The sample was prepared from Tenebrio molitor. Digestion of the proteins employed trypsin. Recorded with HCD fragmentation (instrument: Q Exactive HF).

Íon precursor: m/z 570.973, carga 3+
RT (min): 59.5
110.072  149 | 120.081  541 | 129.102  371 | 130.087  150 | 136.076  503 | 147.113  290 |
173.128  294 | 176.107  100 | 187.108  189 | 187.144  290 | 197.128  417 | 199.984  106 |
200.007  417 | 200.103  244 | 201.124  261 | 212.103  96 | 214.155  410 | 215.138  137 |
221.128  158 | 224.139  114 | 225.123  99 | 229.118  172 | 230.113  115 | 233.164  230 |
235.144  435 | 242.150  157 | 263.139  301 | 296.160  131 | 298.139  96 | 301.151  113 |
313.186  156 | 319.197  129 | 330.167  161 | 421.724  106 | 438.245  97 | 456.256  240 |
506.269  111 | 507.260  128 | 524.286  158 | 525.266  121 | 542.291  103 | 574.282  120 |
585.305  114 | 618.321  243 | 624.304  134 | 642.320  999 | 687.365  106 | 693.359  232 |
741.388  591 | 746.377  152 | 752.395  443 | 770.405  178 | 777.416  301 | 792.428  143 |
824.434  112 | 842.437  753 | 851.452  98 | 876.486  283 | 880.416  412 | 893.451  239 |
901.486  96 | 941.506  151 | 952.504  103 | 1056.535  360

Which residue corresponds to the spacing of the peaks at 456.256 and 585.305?
The interval measures 129.049 and matches glutamate (E), residue mass 129.043.

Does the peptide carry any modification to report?
No, nothing to report.

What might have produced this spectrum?
QLAQTIDVTVGEHTAK
Assignment confidence: 99%
Alternatives: none close

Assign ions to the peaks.
147.113 -> y1 +K; 319.197 -> y3 +TA; 456.256 -> y4 +H; 585.305 -> y5 +E; 642.320 -> y6 +G; 741.388 -> y7 +V; 842.437 -> y8 +T; 421.724 -> y8++; 941.506 -> y9 +V; 1056.535 -> y10 +D; 242.150 -> b2 +QL; 313.186 -> b3 +A; 542.291 -> b5 +QT; 770.405 -> b7 +ID; 129.102 -> y1-H2O; 130.087 -> y1-NH3; 201.124 -> y2-NH3; 438.245 -> y4-H2O; 624.304 -> y6-H2O; 224.139 -> b2-H2O; 225.123 -> b2-NH3; 296.160 -> b3-NH3; 524.286 -> b5-H2O; 525.266 -> b5-NH3; 752.395 -> b7-H2O; 952.504 -> b9-H2O; 214.155 -> a2; 187.144 -> int. TI-CO; 197.128 -> int. TI-H2O; 200.103 -> int. AQ; 212.103 -> int. QT-H2O; 215.138 -> int. TI; 229.118 -> int. ID; 230.113 -> int. QT; 301.151 -> int. AQT; 330.167 -> int. TID; 110.072 -> Imm-H

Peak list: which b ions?
b2, b3, b5 and b7.

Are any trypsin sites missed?
Count: 0.